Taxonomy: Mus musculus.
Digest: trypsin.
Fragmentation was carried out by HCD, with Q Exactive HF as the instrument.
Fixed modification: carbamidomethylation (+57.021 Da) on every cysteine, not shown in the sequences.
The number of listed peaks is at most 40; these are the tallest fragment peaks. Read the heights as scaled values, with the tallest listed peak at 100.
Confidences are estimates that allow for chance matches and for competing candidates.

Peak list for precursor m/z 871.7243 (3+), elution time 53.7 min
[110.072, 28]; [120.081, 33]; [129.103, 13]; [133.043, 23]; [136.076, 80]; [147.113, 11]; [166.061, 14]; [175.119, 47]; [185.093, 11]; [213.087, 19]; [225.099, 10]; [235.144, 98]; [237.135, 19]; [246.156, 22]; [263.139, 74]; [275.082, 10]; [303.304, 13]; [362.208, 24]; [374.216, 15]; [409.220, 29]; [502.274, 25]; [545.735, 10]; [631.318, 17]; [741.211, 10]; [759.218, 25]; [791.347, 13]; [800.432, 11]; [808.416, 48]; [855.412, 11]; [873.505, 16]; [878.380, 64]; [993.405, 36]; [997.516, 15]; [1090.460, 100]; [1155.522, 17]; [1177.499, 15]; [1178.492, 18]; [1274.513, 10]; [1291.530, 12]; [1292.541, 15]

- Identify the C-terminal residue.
  It is arginine (R).

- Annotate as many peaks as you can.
  110.072 imm(H); 120.081 imm(F); 133.043 imm(C(cam)); 136.076 imm(Y); 175.119 y1; 185.093 internal SP; 213.087 internal PD; 225.099 internal SH; 235.144 a2; 246.156 y2; 263.139 b2; 275.082 internal CN; 362.208 b3; 374.216 y3; 502.274 y4; 545.735 y9^2; 631.318 y5; 791.347 y6; 800.432 b7; 878.380 y7; 993.405 y8; 997.516 b10-H2O; 1090.460 y9; 1177.499 y10; 1274.513 y11-NH3; 1291.530 y11; 1292.541 y11 isotope

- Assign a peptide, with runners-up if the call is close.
  YVVISHTAGSFCNSPDSCEQQAR [confident, 99%]

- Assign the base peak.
  The peak at m/z 1090.460 is y9: the last 9 residues (PDSCEQQAR), charge 1+.

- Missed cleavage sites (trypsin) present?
  The peptide contains none.

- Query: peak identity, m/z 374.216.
  It is y3 at m/z 374.216: the last 3 residues (QAR), charge 1+.